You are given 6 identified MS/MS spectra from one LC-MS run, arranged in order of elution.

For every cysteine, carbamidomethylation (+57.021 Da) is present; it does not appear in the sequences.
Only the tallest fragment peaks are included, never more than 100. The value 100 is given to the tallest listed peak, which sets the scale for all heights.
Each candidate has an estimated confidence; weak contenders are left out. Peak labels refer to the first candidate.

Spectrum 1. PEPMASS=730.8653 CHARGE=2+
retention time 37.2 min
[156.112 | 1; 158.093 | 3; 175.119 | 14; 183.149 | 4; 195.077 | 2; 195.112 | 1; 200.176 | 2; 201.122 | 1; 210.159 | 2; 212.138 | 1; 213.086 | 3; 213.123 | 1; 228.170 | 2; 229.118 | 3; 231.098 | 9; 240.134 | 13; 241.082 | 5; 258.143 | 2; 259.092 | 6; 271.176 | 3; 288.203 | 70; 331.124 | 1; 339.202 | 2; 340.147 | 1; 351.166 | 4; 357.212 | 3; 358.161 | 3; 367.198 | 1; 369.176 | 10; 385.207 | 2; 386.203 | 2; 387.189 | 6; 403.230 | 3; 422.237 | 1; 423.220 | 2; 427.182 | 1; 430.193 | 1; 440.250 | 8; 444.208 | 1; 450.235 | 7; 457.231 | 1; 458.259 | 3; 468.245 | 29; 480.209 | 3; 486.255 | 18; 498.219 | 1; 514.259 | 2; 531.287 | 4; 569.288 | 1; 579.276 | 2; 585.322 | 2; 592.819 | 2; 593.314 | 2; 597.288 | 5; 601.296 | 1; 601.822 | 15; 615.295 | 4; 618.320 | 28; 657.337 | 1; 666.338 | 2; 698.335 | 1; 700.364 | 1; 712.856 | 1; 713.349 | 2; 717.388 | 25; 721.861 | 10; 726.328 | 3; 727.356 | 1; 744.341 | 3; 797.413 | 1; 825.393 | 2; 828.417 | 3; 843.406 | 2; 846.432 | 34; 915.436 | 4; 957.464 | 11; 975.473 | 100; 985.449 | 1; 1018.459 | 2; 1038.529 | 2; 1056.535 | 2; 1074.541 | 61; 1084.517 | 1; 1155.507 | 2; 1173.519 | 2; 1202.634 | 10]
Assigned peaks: y1 (175.119), y2 (288.203), y3 (403.230), y4 (531.287), y5 (618.320), y6 (717.388), y7 (846.432), y8 (975.473), y9 (1074.541), y10 (1202.634), y10++ (601.822), y11++ (666.338), b2 (259.092), b3 (387.189), b4 (486.255), b5 (615.295), b6 (744.341), b7 (843.406), b10 (1173.519), y1-NH3 (158.093), y2-NH3 (271.176), y3-NH3 (386.203), y4-NH3 (514.259), y5-NH3 (601.296), y6-NH3 (700.364), y7-H2O (828.417), y8-H2O (957.464), y9-H2O (1056.535), y10-H2O++ (592.819), y10-NH3++ (593.314), y11-H2O++ (657.337), b2-H2O (241.082), b3-H2O (369.176), b4-H2O (468.245), b5-H2O (597.288), b6-H2O (726.328), b7-H2O (825.393), b10-H2O (1155.507), a2 (231.098), a4 (458.259), prec-H2O++ (721.861), internal KV-CO (200.176), internal VE-CO (201.122), internal KV (228.170), internal VE (229.118), internal EK-H2O (240.134), internal EK (258.143), internal SQD (331.124), internal EKV-H2O (339.202), internal VEE-H2O (340.147), internal EKV (357.212), internal VEE (358.161), internal VSQD (430.193), internal EVSQ (444.208), internal VEEV (457.231)
Peptide: EEKVEEVSQDLR, very high
Error: +0.4 ppm; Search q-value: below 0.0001; Stretches of unproven order: none

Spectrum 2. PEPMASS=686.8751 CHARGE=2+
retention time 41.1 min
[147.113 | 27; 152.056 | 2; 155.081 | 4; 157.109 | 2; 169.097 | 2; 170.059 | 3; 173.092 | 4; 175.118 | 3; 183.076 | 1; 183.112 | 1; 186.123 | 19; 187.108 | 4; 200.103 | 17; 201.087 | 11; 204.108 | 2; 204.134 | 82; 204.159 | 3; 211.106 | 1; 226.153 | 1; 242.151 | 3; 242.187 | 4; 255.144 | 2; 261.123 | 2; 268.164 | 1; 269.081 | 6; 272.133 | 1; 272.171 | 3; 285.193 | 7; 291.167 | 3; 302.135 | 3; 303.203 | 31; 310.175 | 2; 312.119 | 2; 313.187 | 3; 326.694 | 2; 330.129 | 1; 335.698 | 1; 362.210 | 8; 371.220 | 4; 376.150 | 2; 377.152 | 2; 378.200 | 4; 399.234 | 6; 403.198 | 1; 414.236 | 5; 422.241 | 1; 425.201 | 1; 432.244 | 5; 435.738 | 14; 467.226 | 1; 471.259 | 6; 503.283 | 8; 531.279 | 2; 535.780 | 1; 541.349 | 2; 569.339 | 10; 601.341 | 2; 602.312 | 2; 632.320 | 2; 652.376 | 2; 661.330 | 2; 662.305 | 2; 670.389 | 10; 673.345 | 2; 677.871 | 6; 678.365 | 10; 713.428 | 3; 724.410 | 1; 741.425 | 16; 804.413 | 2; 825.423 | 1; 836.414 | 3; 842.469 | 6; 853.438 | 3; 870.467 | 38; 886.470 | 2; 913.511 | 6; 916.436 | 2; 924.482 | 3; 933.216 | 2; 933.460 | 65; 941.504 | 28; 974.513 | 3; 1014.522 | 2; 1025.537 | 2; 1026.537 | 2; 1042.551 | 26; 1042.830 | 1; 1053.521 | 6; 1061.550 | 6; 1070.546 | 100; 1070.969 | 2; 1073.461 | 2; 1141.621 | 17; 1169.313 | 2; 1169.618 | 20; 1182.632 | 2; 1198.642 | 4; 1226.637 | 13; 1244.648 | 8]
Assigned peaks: y1 (147.113), y2 (204.134), y3 (303.203), y4 (432.244), y5 (503.283), y6 (632.320), y8 (804.413), y10 (974.513), b3 (399.234), b5 (569.339), b6 (670.389), b6++ (335.698), b7 (741.425), b7++ (371.220), b8 (870.467), b8++ (435.738), b9 (941.504), b9++ (471.259), b10 (1070.546), b10++ (535.780), b11 (1169.618), b12 (1226.637), y2-H2O (186.123), y2-NH3 (187.108), y3-H2O (285.193), y4-H2O (414.236), y12-H2O (1198.642), b6-H2O (652.376), b6-H2O++ (326.694), b7-H2O++ (362.210), b8-NH3 (853.438), b9-NH3 (924.482), b10-NH3 (1053.521), a5 (541.349), a7 (713.428), a8 (842.469), a9 (913.511), a10 (1042.551), a11 (1141.621), prec-H2O++ (677.871), prec-NH3++ (678.365), internal TA-H2O (155.081), internal TA (173.092), internal AE-H2O (183.076), internal AE (201.087), internal TAE (302.135), internal EAE-H2O (312.119), internal EAE (330.129)
Peptide: RIEGITAEAEVGK, very high
Error: -0.1 ppm; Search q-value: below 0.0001; Stretches of unproven order: R1-E3, G4-I5

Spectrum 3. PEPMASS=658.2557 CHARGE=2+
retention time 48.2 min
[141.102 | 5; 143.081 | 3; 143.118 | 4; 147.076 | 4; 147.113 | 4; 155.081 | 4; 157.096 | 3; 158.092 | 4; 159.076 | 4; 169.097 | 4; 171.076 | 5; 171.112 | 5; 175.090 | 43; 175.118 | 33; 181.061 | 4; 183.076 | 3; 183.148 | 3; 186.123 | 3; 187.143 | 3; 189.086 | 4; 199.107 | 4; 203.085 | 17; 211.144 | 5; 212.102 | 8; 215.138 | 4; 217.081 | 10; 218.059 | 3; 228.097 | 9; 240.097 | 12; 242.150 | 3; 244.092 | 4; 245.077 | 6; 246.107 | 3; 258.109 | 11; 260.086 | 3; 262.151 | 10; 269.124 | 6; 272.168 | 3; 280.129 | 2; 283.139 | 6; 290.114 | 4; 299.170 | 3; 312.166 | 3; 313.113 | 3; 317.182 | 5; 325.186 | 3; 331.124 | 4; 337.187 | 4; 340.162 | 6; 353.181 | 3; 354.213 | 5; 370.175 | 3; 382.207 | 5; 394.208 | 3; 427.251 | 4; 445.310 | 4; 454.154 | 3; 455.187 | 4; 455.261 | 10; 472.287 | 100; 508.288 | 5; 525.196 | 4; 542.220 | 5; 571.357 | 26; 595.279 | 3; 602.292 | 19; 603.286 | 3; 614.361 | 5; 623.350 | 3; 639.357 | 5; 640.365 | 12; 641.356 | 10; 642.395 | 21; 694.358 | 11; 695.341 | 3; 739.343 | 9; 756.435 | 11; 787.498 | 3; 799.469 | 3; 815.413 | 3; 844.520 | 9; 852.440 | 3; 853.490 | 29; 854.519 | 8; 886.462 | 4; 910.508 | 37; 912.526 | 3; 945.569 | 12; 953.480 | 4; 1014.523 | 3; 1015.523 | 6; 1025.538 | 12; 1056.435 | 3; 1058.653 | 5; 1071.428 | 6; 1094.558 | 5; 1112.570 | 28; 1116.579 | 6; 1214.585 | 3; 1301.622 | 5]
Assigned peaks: y4 (508.288), y6 (694.358), y9 (1071.428), b2 (245.077), a2 (217.081)
Peptide: DECGCGESFRV, high
Error: -0.0 ppm; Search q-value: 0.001; Stretches of unproven order: D1-E2, C3-C5, G6-E7, S8-V11
Probable co-eluting peptide: AMSDGPNAVPLSR/2 at m/z 657.83, with y1 (175.118), b2 (203.085), y2 (262.151), b3 (290.114), y4 (472.287), y5 (571.357), y6 (642.395), y7 (756.435), y8 (853.490), y9 (910.508), y10 (1025.538), y11 (1112.570)

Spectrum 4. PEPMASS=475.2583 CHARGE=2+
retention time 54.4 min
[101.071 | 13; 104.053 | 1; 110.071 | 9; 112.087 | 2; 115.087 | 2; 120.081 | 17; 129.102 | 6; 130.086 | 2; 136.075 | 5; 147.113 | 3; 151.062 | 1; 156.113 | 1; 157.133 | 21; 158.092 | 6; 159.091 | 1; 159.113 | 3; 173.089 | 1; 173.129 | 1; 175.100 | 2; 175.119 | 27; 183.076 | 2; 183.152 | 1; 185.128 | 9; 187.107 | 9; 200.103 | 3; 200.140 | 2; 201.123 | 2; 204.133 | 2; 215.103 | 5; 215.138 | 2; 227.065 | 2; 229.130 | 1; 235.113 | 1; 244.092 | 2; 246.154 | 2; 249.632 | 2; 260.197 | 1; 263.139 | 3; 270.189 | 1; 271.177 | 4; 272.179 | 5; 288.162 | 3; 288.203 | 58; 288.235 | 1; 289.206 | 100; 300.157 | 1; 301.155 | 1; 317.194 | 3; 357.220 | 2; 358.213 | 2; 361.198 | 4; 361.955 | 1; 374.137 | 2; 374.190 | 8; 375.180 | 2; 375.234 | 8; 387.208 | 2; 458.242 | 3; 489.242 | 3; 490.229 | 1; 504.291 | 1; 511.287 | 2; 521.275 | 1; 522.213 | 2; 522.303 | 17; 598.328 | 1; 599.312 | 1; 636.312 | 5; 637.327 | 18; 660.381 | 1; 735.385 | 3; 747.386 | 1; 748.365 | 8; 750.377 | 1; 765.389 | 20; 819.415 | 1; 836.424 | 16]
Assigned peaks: y1 (175.119), y2 (288.203), y3 (375.234), y4 (522.303), y5 (637.327), y6 (765.389), y7 (836.424), b2 (185.128), y1-NH3 (158.092), y2-NH3 (271.177), y3-H2O (357.220), y4-H2O (504.291), y6-NH3 (748.365), y6-H2O++ (374.190), a2 (157.133), internal SL-CO (173.129), internal AQ (200.103), internal SL (201.123), internal QD (244.092), Imm-Q (101.071), Imm-R-NH3 (112.087), Imm-F (120.081)
Peptide: LAQDFSLR, very high
Error: -0.9 ppm; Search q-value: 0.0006; Stretches of unproven order: none

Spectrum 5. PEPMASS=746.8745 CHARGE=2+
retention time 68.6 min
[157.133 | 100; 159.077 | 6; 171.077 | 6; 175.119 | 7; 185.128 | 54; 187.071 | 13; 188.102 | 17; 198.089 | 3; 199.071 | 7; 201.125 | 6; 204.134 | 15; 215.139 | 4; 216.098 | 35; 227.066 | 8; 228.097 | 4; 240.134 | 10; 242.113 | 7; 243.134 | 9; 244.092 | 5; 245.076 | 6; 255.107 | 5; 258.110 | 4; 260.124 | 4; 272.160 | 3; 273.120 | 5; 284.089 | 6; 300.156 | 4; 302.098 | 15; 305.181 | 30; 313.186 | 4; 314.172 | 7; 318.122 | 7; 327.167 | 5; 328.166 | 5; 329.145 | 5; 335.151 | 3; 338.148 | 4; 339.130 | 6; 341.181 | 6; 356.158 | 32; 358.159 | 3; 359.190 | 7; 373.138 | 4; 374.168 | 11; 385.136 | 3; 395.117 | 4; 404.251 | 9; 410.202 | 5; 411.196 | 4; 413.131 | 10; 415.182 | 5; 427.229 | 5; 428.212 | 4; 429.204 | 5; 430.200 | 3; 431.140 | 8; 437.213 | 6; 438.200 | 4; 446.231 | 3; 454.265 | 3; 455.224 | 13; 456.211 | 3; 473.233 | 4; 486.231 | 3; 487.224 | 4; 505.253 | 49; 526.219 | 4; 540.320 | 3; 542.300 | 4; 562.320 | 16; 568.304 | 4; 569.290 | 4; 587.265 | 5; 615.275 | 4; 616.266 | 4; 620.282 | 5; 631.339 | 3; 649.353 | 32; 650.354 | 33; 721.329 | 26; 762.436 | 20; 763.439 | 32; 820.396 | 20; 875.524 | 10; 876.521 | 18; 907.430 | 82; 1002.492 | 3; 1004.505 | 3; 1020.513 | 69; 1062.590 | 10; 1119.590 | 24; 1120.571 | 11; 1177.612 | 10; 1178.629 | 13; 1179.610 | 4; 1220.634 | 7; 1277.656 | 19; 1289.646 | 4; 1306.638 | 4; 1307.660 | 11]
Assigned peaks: y1 (175.119), y2 (335.151), y4 (505.253), y5 (620.282), y6 (721.329), y7 (820.396), y8 (907.430), y9 (1020.513), y10 (1119.590), y11 (1220.634), y12 (1277.656), b2 (216.098), b3 (273.120), b4 (374.168), b5 (473.233), y2-NH3 (318.122), y9-H2O (1002.492), b2-H2O (198.089), b2-NH3 (199.071), b3-H2O (255.107), b4-H2O (356.158), b5-H2O (455.224), b5-NH3 (456.211), b6-H2O (568.304), b6-NH3 (569.290), a2 (188.102), internal TGT-H2O (242.113), internal TGT (260.124), internal TGTV (359.190)
Peptide: NTGTVISVTDGICR, very high
Error: -0.5 ppm; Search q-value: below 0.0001; Stretches of unproven order: N1-T2, G11-I12
Probable co-eluting peptide: ALEDGEIISGTVTGK/2 at m/z 745.39, with b2 (185.128), y2 (204.134), y3 (305.181), b3 (314.172), y4 (404.251), y6 (562.320), y7 (649.353), y8 (762.436), y9 (875.524)

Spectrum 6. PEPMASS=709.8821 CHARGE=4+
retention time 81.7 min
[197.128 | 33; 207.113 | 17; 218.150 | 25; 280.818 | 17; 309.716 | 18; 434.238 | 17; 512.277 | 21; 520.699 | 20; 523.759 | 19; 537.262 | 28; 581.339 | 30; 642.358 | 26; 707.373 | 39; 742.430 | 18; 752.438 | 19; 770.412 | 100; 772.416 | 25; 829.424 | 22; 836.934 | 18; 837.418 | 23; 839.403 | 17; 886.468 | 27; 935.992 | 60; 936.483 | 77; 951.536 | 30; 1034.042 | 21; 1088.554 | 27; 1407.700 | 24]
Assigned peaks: y2 (218.150), y7 (707.373), y16++ (772.416), y17++ (836.934), y18++ (886.468), y19++ (935.992), y21++ (1034.042), b6 (642.358), b7 (770.412), b8++ (434.238), internal PV (197.128)
Peptide: LRDSLGQPVVVENRPGAGGNLGADFVAK, high
Error: +0.1 ppm; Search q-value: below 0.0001; Stretches of unproven order: L1-G6, N13-L21, G22-V26, A27-K28

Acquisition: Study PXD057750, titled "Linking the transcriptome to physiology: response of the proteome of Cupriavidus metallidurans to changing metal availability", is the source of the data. The sample comes from Cupriavidus metallidurans CH34. Recorded for this sample: medium: Tris-buffered mineral salt medium with sodium gluconate. The digesting enzyme was trypsin. Run on Orbitrap Exploris 480, fragmented with HCD.